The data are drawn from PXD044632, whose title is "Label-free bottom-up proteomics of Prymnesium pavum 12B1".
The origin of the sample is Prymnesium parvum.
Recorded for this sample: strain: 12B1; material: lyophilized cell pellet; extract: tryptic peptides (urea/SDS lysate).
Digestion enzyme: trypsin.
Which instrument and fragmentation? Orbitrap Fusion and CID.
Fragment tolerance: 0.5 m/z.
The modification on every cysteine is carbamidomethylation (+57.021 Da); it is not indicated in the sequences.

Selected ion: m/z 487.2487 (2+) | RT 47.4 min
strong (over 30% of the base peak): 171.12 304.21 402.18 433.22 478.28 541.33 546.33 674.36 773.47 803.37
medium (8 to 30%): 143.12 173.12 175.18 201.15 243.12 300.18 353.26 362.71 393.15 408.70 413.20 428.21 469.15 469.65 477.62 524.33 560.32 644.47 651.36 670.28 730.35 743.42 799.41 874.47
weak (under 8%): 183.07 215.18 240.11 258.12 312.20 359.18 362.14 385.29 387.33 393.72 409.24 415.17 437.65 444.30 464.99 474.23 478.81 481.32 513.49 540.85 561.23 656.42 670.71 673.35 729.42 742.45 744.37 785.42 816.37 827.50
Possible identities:
1. GIEQLEER, 99%
Elemental formula: C40H68N12O16; Precursor mass error: -4.9 ppm; Intensity explained: 60%; Bonds covered: 6 of 7; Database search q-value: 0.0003; Protein match: LOV domain-containing protein (AB1Y20_009768, A0AB34K2J2); Location: 2668-2675; Measured neutral mass: 972.483 Da; Stretches of unproven order: G1-I2
Interpreted peaks: 143.12 -> a2 | 171.12 -> b2 | 175.18 -> y1 | 300.18 -> b3 | 304.21 -> y2 | 402.18 -> y6 2+ | 415.17 -> y3-H2O | 428.21 -> b4 | 433.22 -> y3 | 478.28 -> p-H2O 2+ | 524.33 -> b5-NH3 | 541.33 -> b5 | 546.33 -> y4 | 656.42 -> y5-H2O | 670.28 -> b6 | 674.36 -> y5 | 785.42 -> y6-H2O | 799.41 -> b7 | 803.37 -> y6